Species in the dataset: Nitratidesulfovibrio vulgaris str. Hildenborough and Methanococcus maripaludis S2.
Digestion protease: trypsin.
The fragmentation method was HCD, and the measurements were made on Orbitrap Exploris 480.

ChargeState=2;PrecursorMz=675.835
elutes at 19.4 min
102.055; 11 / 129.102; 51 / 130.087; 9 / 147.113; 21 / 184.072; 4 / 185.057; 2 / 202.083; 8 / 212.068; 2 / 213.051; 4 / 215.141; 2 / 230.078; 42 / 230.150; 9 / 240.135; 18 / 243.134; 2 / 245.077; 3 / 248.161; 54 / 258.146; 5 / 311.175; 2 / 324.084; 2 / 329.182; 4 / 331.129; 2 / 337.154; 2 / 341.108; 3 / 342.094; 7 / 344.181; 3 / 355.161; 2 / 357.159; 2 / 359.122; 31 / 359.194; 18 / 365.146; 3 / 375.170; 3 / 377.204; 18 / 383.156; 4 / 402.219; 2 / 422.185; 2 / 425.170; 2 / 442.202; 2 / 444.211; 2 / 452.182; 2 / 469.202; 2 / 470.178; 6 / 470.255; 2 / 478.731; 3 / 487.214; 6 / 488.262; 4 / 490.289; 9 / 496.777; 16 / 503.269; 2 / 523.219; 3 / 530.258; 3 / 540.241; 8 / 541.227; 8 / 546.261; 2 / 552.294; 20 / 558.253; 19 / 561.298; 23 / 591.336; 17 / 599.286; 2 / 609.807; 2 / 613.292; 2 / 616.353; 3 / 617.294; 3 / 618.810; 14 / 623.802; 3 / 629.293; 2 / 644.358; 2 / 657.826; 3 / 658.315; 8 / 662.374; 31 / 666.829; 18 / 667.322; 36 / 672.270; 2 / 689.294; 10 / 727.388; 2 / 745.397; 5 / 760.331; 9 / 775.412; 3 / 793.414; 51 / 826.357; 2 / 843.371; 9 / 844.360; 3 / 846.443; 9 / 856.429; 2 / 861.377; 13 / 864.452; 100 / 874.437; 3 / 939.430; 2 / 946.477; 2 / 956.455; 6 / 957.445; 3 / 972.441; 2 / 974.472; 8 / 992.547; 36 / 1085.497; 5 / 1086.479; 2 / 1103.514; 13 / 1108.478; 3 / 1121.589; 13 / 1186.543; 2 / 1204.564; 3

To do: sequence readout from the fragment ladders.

The precursor m/z of 675.835 at charge 2+ translates to a neutral mass of 1349.655 Da.

y ladder from the C-terminus, baseline water + proton = 19.018:
y1 147.113: +128.095 = K
y2 248.161: +101.048 = T
y3 377.204: +129.043 = E
y4 490.289: +113.085 = L/I
y5 591.336: +101.047 = T
y6 662.374: +71.038 = A
y7 793.414: +131.040 = M
y8 864.452: +71.038 = A
y9 992.547: +128.095 = K
y10 1121.589: +129.042 = E
MH+ exceeds the last y ion by 229.07, corresponding to a gap (could be D + N, in either order)

The b-ion series, read from the N-terminus, with a start of 1.007 (one proton):
b2 230.078: +229.071 = a gap (could be D + N, in either order)
b3 359.122: +129.044 = E
b4 487.214: +128.092 = K
b5 558.253: +71.039 = A
b6 689.294: +131.041 = M
b7 760.331: +71.037 = A
b8 861.377: +101.046 = T
b9 974.472: +113.095 = L/I
b10 1103.514: +129.042 = E
b11 1204.564: +101.050 = T
The whole peptide (MH+ - H2O) lies 128.09 above the last b ion, matching K

So far the sequence reads {229.071}EKAMATLETK, with masses in place of the unread parts. Mass does not tell L from I, so L stands for either.

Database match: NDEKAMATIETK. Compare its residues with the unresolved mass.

- ND: calculated 229.070, observed 229.071
The peptide's calculated mass is 1349.650 Da.

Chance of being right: 0.99
Matched peaks: y1 +K 147.11, y2 +T 248.16, y3 +E 377.20, y4 +I 490.29, y5 +T 591.34, y6 +A 662.37, y7 +M 793.41, y8 +A 864.45, y9 +K 992.55, y9(2+) 496.78, y10 +E 1121.59, y10(2+) 561.30, y11(2+) +D 618.81, b2 +ND 230.08, b3 +E 359.12, b4 +K 487.21, b5 +A 558.25, b6 +M 689.29, b7 +A 760.33, b8 +T 861.38, b9 +I 974.47, b10 +E 1103.51, b11 +T 1204.56, y1-H2O 129.10, y1-NH3 130.09, y2-H2O 230.15, y3-H2O 359.19, y6-H2O 644.36, y8-H2O 846.44, y9-NH3(2+) 488.26, y10-H2O(2+) 552.29, y11-H2O(2+) 609.81, b2-H2O 212.07, b2-NH3 213.05, b3-H2O 341.11, b3-NH3 342.09, b4-H2O 469.20, b5-H2O 540.24, b5-NH3 541.23, b6-NH3 672.27, b8-H2O 843.37, b8-NH3 844.36, b8-H2O(2+) 422.19, b9-H2O 956.46, b9-NH3 957.45, b9-H2O(2+) 478.73, b10-H2O 1085.50, b10-NH3 1086.48, b11-H2O 1186.54, a2 202.08, a3 331.13, a5 530.26, prec-H2O(2+) 666.83, prec-NH3(2+) 667.32, internal TI 215.14, internal EK-H2O 240.14, internal IE 243.13, internal DE 245.08, internal EK 258.15, internal EKA 329.18, internal TIE 344.18, internal AMAT 375.17, internal KAMA 402.22, internal DEKA 444.21, Imm-E 102.06